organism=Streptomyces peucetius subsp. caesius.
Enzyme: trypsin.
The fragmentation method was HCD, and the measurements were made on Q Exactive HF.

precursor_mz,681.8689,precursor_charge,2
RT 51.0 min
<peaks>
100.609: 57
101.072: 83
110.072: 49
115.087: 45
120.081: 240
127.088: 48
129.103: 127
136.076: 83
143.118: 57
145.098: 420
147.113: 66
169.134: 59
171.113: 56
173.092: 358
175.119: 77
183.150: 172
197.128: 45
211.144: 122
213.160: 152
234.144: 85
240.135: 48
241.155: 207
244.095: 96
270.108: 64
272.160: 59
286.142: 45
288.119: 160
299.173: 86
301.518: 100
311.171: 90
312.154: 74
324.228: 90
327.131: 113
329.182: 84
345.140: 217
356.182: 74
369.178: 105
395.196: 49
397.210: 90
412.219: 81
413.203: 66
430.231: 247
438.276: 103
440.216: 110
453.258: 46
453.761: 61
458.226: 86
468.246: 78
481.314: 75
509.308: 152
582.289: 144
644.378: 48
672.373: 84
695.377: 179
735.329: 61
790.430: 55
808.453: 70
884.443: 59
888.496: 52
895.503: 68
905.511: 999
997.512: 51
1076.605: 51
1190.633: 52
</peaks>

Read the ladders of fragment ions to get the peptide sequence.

Precursor: m/z 681.8689; charge: 2+; neutral mass: 1361.723 Da.

y ladder (C-terminus first), start = water + proton (19.018):
y1 147.113: +128.095 = K
y2 234.144: +87.031 = S
y3 397.210: +163.066 = Y
y4 468.246: +71.036 = A
y5 582.289: +114.043 = N
y6 695.377: +113.088 = L/I
y7 808.453: +113.076 = L/I
y8 905.511: +97.058 = P
y? 1190.633: +285.122 = a gap, left open
Step from the final y ion to the whole peptide (MH+): 172.10 = a gap consistent with A + T

b ladder, starting at 1.007 for a proton, read from the N-terminus:
b2 173.092: +172.085 = a gap consistent with A + T
b3 288.119: +115.027 = D
b4 345.140: +57.021 = G
b5 458.226: +113.086 = L/I

Result: [gap 172.085]DGLPLLNAYSK, incomplete where a mass is shown. L stands for leucine or isoleucine, which have the same mass.

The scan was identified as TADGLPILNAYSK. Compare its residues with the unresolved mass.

Gap 172.085 -> TA (172.085)
Its calculated mass is 1361.719 Da, and the precursor gives 1361.723.

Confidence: 0.99
Peak assignments: y1-H2O = 129.103, Y immonium = 136.076, int(GL-CO) = 143.118, a2 = 145.098, y1 = 147.113, int(GL) = 171.113, b2 = 173.092, int(LP-CO) = 183.150, int(LP) = 211.144, y2 = 234.144, int(ADG) = 244.095, b3-H2O = 270.108, int(DGL) = 286.142, b3 = 288.119, int(LNA) = 299.173, int(LPI) = 324.228, b4-H2O = 327.131, b4 = 345.140, y3 = 397.210, a5 = 430.231, b5-H2O = 440.216, y8++ = 453.258, b5 = 458.226, y4 = 468.246, int(PILNA) = 509.308, y5 = 582.289, int(PILNAY) = 672.373, y6 = 695.377, y7 = 808.453, y8 = 905.511, y11 = 1190.633